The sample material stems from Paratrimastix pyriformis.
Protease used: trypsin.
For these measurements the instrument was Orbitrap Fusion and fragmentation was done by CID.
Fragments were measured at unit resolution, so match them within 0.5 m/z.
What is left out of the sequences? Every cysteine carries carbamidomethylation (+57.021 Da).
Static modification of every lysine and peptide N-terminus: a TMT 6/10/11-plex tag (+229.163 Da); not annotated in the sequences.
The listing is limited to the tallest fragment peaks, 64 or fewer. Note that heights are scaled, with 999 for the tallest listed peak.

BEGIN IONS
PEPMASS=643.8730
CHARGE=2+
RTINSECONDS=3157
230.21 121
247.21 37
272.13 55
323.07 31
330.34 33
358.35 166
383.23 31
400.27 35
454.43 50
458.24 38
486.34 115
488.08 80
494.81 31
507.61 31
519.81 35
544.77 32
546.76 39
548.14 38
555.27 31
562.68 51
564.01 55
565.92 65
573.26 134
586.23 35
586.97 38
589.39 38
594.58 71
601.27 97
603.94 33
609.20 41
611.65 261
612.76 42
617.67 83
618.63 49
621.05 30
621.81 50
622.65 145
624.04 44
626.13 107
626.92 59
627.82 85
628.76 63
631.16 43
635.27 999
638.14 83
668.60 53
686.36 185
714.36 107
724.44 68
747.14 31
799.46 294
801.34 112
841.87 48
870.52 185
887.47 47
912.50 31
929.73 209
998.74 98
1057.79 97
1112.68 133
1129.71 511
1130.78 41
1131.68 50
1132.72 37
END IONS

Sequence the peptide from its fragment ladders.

Since the precursor at m/z 643.8730 has charge 2+, its neutral mass is 1285.731 Da.

y ladder (C-terminus first), start = water + proton (19.018):
y 488.08: +469.06 = an unread stretch
y 601.27: +113.19 = L/I
y 714.36: +113.09 = L/I
y 801.34: +86.98 = S
y 929.73: +128.39 = Q
Going from the last y ion to the whole peptide (MH+): 357.01 = Q with the terminal +229.16

From a start of one proton (1.007), the b ions read from the N-terminal end:
b1 358.35: +357.34 = Q with the terminal +229.16
b2 486.34: +127.99 = Q
b3 573.26: +86.92 = S
b4 686.36: +113.10 = L/I
b5 799.46: +113.10 = L/I
b6 870.52: +71.06 = A
b7 998.74: +128.22 = Q
b8 1112.68: +113.94 = N
Step from the last b ion to MH+ less water: 156.05 = R

The match is the peptide QQSLLAQNR. Its calculated mass is 1285.731 Da. The ladders do not distinguish L from I.

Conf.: 99%
Explained peaks:
488.08,y4
601.27,y5 +L
714.36,y6 +L
801.34,y7 +S
929.73,y8 +Q
358.35,b1 +Q
486.34,b2 +Q
573.26,b3 +S
686.36,b4 +L
799.46,b5 +L
870.52,b6 +A
998.74,b7 +Q
1112.68,b8 +N
272.13,y2-NH3
912.50,y8-NH3
555.27,b3-H2O
330.34,a1
458.24,a2
635.27,p-H2O 2+